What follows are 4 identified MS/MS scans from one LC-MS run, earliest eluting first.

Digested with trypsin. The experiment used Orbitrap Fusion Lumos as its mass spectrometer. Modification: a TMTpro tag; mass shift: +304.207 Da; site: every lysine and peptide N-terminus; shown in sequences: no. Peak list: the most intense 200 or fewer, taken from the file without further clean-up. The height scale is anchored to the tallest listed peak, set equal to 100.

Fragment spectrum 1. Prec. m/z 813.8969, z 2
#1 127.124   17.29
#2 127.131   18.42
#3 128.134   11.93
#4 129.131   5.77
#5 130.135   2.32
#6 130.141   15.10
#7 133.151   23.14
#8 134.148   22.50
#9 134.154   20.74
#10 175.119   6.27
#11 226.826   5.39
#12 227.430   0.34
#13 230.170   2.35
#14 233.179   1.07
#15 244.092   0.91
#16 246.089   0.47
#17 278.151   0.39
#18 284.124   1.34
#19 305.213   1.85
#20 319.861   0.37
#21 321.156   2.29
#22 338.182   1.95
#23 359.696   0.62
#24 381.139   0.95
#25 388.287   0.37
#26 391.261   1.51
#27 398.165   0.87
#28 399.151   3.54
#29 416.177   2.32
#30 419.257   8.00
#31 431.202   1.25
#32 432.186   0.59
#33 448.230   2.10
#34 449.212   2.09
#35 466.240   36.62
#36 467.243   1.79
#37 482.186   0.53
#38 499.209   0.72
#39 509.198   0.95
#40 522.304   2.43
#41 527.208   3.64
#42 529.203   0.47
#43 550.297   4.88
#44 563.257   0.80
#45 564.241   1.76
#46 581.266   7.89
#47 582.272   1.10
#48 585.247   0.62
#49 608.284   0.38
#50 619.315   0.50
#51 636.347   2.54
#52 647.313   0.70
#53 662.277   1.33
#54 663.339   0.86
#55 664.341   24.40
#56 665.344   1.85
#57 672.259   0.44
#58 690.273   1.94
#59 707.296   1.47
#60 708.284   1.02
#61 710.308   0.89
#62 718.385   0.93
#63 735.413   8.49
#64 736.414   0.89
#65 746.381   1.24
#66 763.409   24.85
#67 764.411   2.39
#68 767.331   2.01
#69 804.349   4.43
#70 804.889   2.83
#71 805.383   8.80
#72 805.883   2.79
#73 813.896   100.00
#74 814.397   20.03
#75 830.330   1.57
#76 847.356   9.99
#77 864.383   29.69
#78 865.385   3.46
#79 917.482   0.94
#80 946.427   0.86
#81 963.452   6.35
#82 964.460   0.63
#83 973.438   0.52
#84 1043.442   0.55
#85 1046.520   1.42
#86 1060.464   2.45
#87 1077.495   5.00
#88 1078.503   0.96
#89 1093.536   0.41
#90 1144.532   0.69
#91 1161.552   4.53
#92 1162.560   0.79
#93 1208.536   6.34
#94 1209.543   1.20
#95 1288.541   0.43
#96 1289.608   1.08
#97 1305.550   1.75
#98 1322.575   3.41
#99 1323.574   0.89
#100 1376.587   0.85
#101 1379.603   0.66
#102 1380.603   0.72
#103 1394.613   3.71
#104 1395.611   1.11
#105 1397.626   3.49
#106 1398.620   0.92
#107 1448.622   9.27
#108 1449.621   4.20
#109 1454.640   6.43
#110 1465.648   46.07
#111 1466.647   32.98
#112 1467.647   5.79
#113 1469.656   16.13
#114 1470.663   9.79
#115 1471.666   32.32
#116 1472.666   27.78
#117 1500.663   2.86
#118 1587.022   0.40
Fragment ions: 175.119 = y1 +R, 338.182 = y2 +Y, 466.240 = y3 +Q, 581.266 = y4 +D, 710.308 = y5 +E, 767.331 = y6 +G, 864.383 = y7 +P, 963.452 = y8 +V, 1077.495 = y9 +N, 1208.536 = y10 +M, 419.257 = b1 +N, 550.297 = b2 +M, 664.341 = b3 +N, 763.409 = b4 +V, 917.482 = b6 +PG, 1046.520 = b7 +E, 1161.552 = b8 +D, 1289.608 = b9 +Q, 321.156 = y2-NH3, 448.230 = y3-H2O, 449.212 = y3-NH3, 563.257 = y4-H2O, 564.241 = y4-NH3, 847.356 = y7-NH3, 946.427 = y8-NH3, 1060.464 = y9-NH3, 647.313 = b3-NH3, 746.381 = b4-NH3, 1144.532 = b8-NH3, 391.261 = a1, 522.304 = a2, 636.347 = a3, 735.413 = a4, 804.889 = precursor-H2O^2, 805.383 = precursor-NH3^2, 813.896 = precursor^2, 244.092 = int. DQ, 246.089 = int. MN, 284.124 = int. PGE, 399.151 = int. PGED, 527.208 = int. PGEDQ, 690.273 = int. PGEDQY, 305.213 = tag ion, 127.124 = tag reporter, 127.131 = tag reporter, 128.134 = tag reporter, 129.131 = tag reporter, 130.135 = tag reporter, 130.141 = tag reporter, 133.151 = tag reporter, 134.148 = tag reporter, 134.154 = tag reporter, 467.243 = y3 isotope, 582.272 = y4 isotope, 665.344 = b3 isotope, 736.414 = a4 isotope, 764.411 = b4 isotope, 805.883 = precursor-NH3^2 isotope, 814.397 = precursor^2 isotope, 865.385 = y7 isotope, 964.460 = y8 isotope, 1078.503 = y9 isotope, 1162.560 = b8 isotope, 1209.543 = y10 isotope
Candidate sequences:
1) NMNVPGEDQYR: 99%
Mass error: +0.0 ppm
Share of listed intensity explained: 68%
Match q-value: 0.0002
Order taken from the database: none

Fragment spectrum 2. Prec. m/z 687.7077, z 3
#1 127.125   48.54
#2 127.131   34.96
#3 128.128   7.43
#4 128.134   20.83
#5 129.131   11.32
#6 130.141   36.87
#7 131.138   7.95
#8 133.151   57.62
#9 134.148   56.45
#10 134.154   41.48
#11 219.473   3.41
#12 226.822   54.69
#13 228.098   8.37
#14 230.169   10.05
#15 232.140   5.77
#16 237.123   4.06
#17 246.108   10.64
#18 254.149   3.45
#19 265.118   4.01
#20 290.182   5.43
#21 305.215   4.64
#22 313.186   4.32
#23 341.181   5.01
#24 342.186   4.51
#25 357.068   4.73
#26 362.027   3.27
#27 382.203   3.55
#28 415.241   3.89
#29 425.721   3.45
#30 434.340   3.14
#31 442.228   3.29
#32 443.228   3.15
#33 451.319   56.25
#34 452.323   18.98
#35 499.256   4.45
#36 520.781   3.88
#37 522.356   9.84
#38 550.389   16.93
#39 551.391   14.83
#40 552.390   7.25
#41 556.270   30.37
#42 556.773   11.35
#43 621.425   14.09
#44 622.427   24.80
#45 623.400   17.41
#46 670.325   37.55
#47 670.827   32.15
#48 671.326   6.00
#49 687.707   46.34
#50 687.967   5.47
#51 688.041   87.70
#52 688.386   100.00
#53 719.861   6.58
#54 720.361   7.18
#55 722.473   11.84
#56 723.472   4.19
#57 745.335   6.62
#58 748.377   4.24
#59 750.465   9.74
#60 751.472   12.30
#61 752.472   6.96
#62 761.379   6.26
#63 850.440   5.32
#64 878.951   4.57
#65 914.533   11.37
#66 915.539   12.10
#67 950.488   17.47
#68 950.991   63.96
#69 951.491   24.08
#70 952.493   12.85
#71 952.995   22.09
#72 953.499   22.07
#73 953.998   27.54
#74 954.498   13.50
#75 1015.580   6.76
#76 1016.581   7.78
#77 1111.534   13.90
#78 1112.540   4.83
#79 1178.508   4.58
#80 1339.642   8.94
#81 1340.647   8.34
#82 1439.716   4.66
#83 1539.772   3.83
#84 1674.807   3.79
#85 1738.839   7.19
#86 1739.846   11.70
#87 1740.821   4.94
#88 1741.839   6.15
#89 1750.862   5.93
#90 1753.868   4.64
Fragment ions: 451.319 = y1 +K, 522.356 = y2 +A, 623.400 = y3 +T, 722.473 = y4 +V, 1111.534 = b6, 556.270 = b6^2, 1339.642 = b8 +ID, 670.325 = b8^2, 719.861 = b9^2 +V, 1539.772 = b10 +T, 850.440 = b4-NH3, 425.721 = b4-NH3^2, 761.379 = b10-H2O^2, 687.707 = precursor^3, 305.215 = tag ion, 127.125 = tag reporter, 127.131 = tag reporter, 128.128 = tag reporter, 128.134 = tag reporter, 129.131 = tag reporter, 130.141 = tag reporter, 131.138 = tag reporter, 133.151 = tag reporter, 134.148 = tag reporter, 134.154 = tag reporter, 452.323 = y1 isotope, 556.773 = b6^2 isotope, 670.827 = b8^2 isotope, 671.326 = b8^2 2nd isotope, 688.041 = precursor^3 isotope, 720.361 = b9^2 isotope, 723.472 = y4 isotope, 1112.540 = b6 isotope, 1340.647 = b8 isotope
Candidate sequences:
1) YNREEDIDVTAK: 90%
Mass error: -1.1 ppm
Share of listed intensity explained: 53%
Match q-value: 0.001
Order taken from the database: Y1-D6, I7-D8

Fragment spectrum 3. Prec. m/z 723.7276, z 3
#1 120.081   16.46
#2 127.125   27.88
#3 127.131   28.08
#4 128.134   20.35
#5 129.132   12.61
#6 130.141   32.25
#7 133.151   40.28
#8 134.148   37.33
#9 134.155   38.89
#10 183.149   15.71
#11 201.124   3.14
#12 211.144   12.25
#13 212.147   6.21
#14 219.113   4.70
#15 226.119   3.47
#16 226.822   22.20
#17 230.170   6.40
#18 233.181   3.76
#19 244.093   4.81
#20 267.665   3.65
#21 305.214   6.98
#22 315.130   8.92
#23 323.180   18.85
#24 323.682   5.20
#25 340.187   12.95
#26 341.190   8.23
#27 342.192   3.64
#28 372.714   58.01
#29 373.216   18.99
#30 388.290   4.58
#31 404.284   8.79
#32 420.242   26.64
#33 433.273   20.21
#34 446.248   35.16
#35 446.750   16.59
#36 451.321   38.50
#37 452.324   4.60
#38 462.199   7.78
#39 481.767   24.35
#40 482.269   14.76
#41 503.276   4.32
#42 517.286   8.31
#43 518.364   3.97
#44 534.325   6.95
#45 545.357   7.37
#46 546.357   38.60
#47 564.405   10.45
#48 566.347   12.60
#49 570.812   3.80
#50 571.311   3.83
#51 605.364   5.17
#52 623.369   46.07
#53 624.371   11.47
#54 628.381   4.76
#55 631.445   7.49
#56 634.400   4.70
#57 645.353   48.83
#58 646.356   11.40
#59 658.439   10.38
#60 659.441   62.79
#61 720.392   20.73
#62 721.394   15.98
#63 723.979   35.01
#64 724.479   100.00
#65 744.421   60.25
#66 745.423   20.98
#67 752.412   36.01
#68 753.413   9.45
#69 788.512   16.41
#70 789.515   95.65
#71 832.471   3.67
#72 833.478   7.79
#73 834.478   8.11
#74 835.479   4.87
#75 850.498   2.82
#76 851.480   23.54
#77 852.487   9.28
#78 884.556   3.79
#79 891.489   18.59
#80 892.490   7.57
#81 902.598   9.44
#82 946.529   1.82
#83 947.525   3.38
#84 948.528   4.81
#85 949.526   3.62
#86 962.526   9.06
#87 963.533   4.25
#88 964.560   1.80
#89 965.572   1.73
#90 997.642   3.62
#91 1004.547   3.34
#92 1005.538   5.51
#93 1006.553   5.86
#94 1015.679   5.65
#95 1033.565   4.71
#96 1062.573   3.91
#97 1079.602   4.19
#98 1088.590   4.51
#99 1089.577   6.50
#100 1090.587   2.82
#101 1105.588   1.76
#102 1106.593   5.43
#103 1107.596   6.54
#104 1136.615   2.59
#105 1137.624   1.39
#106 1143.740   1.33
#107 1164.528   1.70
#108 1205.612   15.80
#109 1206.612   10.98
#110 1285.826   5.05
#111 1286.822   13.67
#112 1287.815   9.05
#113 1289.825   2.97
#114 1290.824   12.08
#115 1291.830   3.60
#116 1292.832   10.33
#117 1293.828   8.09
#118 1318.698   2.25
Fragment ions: 451.321 = y1 +K, 566.347 = y2 +D, 623.369 = y3 +G, 752.412 = y4 +E, 851.480 = y5 +V, 964.560 = y6 +I, 1136.615 = y8 +GD, 420.242 = b1 +D, 645.353 = b3 +PQ, 744.421 = b4 +V, 891.489 = b5 +F, 962.526 = b6 +A, 1033.565 = b7 +A, 1205.612 = b9 +GD, 1318.698 = b10 +I, 605.364 = y3-H2O, 1062.573 = y7-NH3, 244.093 = int. AGD, 315.130 = int. AAGD, 120.081 = Imm-F, 305.214 = tag ion, 127.125 = tag reporter, 127.131 = tag reporter, 128.134 = tag reporter, 129.132 = tag reporter, 130.141 = tag reporter, 133.151 = tag reporter, 134.148 = tag reporter, 134.155 = tag reporter, 452.324 = y1 isotope, 624.371 = y3 isotope, 646.356 = b3 isotope, 745.423 = b4 isotope, 753.413 = y4 isotope, 852.487 = y5 isotope, 892.490 = b5 isotope, 963.533 = b6 isotope, 1137.624 = y8 isotope, 1206.612 = b9 isotope
Candidate sequences:
1) DPQVFAAGDIVEGDK: 99%
Mass error: -0.0 ppm
Share of listed intensity explained: 42%
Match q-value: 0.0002
Order taken from the database: P2-Q3, G8-D9

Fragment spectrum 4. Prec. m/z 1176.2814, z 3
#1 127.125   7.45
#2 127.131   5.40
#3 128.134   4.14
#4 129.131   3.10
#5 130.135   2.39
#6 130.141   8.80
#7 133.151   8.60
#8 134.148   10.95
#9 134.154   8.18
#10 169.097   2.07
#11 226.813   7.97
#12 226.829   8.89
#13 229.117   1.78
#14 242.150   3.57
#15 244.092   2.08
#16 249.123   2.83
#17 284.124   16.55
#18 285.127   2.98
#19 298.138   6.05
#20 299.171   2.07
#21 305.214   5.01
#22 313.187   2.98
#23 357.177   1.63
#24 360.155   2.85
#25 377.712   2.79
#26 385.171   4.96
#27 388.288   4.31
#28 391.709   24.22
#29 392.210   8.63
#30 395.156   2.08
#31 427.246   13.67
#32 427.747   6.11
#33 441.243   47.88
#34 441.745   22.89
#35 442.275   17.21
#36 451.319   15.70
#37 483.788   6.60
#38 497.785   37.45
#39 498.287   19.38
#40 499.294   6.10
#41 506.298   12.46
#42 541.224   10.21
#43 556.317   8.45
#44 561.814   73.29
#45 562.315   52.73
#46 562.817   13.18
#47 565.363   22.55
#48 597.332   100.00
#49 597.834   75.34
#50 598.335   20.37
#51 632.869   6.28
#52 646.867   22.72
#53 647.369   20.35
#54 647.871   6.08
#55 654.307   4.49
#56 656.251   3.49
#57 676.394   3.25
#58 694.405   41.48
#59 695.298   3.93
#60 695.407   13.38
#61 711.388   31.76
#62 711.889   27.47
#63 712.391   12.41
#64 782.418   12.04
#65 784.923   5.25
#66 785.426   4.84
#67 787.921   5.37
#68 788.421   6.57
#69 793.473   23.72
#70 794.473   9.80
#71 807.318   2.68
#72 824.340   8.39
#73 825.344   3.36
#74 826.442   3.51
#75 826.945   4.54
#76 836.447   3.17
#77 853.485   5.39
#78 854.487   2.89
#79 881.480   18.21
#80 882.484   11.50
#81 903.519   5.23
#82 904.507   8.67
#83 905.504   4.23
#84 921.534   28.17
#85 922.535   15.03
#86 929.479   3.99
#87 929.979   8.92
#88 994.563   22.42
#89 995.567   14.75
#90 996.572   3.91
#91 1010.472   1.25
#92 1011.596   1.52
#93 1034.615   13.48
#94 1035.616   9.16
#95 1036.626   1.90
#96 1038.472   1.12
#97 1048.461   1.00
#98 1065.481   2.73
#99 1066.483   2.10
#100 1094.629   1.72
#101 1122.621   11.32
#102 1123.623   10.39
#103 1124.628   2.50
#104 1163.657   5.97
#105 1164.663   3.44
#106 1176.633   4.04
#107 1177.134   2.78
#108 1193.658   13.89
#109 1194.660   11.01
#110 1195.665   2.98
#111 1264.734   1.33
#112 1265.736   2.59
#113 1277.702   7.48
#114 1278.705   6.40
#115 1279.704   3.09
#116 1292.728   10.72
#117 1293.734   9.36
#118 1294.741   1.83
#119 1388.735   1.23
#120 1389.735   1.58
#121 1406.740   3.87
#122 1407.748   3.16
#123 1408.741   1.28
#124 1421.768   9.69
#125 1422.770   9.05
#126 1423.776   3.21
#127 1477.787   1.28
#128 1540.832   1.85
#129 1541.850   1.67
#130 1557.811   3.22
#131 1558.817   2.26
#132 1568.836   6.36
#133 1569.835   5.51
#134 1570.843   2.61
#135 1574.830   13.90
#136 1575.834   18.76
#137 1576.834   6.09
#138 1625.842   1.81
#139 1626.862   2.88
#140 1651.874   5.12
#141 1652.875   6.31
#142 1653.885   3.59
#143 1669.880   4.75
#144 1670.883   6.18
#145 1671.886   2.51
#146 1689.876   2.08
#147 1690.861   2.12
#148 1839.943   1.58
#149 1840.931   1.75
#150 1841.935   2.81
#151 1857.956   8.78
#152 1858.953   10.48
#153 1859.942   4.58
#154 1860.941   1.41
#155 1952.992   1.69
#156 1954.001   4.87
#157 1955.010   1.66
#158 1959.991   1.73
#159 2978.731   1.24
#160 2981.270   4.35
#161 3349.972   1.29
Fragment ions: 451.319 = y1 +K, 565.363 = y2 +N, 694.405 = y3 +E, 793.473 = y4 +V, 921.534 = y5 +Q, 1034.615 = y6 +I, 1163.657 = y7 +E, 1277.702 = y8 +N, 1406.740 = y9 +E, 1477.787 = y10 +A, 1574.830 = y11 +P, 787.921 = y11^2, 1857.956 = y14 +PAD, 929.479 = y14^2, 442.275 = b1 +H, 556.317 = b3 +GG, 782.418 = b5 +PE, 391.709 = b5^2, 881.480 = b6 +V, 441.243 = b6^2, 994.563 = b7 +L, 497.785 = b7^2, 1122.621 = b8 +Q, 561.814 = b8^2, 1193.658 = b9 +A, 597.332 = b9^2, 1292.728 = b10 +V, 646.867 = b10^2, 1421.768 = b11 +E, 711.388 = b11^2, 1568.836 = b12 +F, 784.923 = b12^2, 1669.880 = b13 +T, 1952.992 = b16 +PAD, 676.394 = y3-H2O, 903.519 = y5-H2O, 904.507 = y5-NH3, 1388.735 = y9-H2O, 1557.811 = y11-NH3, 1839.943 = y14-H2O, 1651.874 = b13-H2O, 826.442 = b13-H2O^2, 853.485 = a6, 1094.629 = a8, 1264.734 = a10, 169.097 = int. PA, 229.117 = int. EV, 242.150 = int. LQ, 244.092 = int. EN, 249.123 = int. FT, 284.124 = int. GPE, 298.138 = int. PAE, 299.171 = int. QAV, 313.187 = int. LQA, 357.177 = int. NEI, 385.171 = int. TPAD, 541.224 = int. PAENE, 654.307 = int. PAENEI, 305.214 = tag ion, 127.125 = tag reporter, 127.131 = tag reporter, 128.134 = tag reporter, 129.131 = tag reporter, 130.135 = tag reporter, 130.141 = tag reporter, 133.151 = tag reporter, 134.148 = tag reporter, 134.154 = tag reporter, 285.127 = int. GPE isotope, 392.210 = b5^2 isotope, 441.745 = b6^2 isotope, 498.287 = b7^2 isotope, 562.315 = b8^2 isotope, 562.817 = b8^2 2nd isotope, 597.834 = b9^2 isotope, 598.335 = b9^2 2nd isotope, 647.369 = b10^2 isotope, 647.871 = b10^2 2nd isotope, 695.407 = y3 isotope, 711.889 = b11^2 isotope, 712.391 = b11^2 2nd isotope, 785.426 = b12^2 isotope, 788.421 = y11^2 isotope, 794.473 = y4 isotope, 826.945 = b13-H2O^2 isotope, 854.487 = a6 isotope, 882.484 = b6 isotope, 905.504 = y5-NH3 isotope, 922.535 = y5 isotope, 995.567 = b7 isotope, 996.572 = b7 2nd isotope, 1035.616 = y6 isotope, 1036.626 = y6 2nd isotope, 1123.623 = b8 isotope, 1124.628 = b8 2nd isotope, 1164.663 = y7 isotope, 1194.660 = b9 isotope, 1195.665 = b9 2nd isotope, 1278.705 = y8 isotope, 1279.704 = y8 2nd isotope, 1293.734 = b10 isotope, 1294.741 = b10 2nd isotope, 1389.735 = y9-H2O isotope, 1407.748 = y9 isotope, 1408.741 = y9 2nd isotope, 1422.770 = b11 isotope, 1423.776 = b11 2nd isotope, 1558.817 = y11-NH3 isotope, 1569.835 = b12 isotope, 1570.843 = b12 2nd isotope, 1575.834 = y11 isotope, 1576.834 = y11 2nd isotope, 1652.875 = b13-H2O isotope, 1653.885 = b13-H2O 2nd isotope, 1670.883 = b13 isotope, 1671.886 = b13 2nd isotope, 1840.931 = y14-H2O isotope, 1841.935 = y14-H2O 2nd isotope, 1858.953 = y14 isotope, 1859.942 = y14 2nd isotope, 1860.941 = y14 3rd isotope
Candidate sequences:
1) HGGPEVLQAVEFTPADPAENEIQVENK: 99%
Mass error: -0.4 ppm
Share of listed intensity explained: 89%
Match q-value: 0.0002
Order taken from the database: P4-E5, P14-D16